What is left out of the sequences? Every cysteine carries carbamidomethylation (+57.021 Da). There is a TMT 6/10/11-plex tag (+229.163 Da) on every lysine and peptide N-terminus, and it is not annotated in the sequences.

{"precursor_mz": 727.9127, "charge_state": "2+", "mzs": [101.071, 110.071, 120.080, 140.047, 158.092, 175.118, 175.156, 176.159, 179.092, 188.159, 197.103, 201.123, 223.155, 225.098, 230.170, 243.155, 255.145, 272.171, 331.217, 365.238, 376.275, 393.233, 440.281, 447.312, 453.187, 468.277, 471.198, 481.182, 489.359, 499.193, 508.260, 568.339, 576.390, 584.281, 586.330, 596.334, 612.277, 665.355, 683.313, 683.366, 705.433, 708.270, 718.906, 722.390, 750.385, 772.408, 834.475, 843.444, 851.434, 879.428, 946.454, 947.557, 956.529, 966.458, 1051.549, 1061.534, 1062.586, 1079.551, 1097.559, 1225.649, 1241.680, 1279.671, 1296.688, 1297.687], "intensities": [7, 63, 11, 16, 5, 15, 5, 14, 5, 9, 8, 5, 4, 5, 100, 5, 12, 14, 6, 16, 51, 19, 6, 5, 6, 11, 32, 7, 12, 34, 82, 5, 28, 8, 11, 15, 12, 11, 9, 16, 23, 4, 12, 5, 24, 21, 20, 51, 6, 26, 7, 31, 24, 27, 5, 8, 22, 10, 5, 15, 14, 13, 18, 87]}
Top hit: YDIEESIK
ID confidence: 0.99
Modifications: only the fixed ones
Calculated monoisotopic mass: 1453.8070 Da
Share of listed intensity explained: 44%
Bonds covered: 7 of 7
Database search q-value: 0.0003
Neutral mass: 1453.811 Da
Order not shown by the fragments: none
Marked peaks:
m/z 376.275: y1
m/z 489.359: y2
m/z 576.390: y3
m/z 705.433: y4
m/z 834.475: y5
m/z 947.557: y6
m/z 1062.586: y7
m/z 393.233: b1
m/z 508.260: b2
m/z 750.385: b4
m/z 879.428: b5
m/z 966.458: b6
m/z 1079.551: b7
m/z 1061.534: b7-H2O
m/z 365.238: a1
m/z 722.390: a4
m/z 851.434: a5
m/z 1051.549: a7
m/z 718.906: precursor-H2O 2+
m/z 230.170: whole tag

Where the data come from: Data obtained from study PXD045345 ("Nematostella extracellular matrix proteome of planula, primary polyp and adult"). This one is from Nematostella vectensis. Sample details: material: decellularized mesoglea (extracellular matrix). Enzyme used for proteolysis: trypsin. For these measurements the instrument was Q Exactive.